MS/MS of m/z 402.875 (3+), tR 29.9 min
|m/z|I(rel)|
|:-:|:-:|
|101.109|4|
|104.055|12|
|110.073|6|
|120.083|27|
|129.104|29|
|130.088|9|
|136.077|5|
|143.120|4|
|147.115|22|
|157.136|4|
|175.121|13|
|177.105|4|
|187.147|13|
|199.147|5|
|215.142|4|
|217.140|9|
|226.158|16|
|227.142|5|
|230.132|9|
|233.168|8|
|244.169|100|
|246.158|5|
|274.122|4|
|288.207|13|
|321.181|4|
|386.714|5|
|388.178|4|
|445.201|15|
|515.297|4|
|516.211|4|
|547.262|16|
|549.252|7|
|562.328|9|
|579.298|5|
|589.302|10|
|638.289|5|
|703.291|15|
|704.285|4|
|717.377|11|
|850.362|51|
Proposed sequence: IFRNEGMDPK (prob. 0.90)
Modifications: none
Molecular formula: C52H83N15O16S
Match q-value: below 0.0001
Neutral mass: 1205.603 Da
Residues whose order the peaks leave open: I1-E5, M7-D8
Ion assignments:
- 147.115: y1
- 244.169: y2
- 547.262: y5
- 717.377: b6
- 130.088: y1-NH3
- 227.142: y2-NH3
- 233.168: a2
- 104.055: M immonium
- 120.083: F immonium

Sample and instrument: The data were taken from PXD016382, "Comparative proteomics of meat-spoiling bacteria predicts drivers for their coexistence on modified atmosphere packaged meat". Experimental condition: material: bacterial cells; medium: meat simulation medium; time: exponential growth phase. For digestion, trypsin was used. Instrument: Q Exactive HF-X (fragmentation by HCD).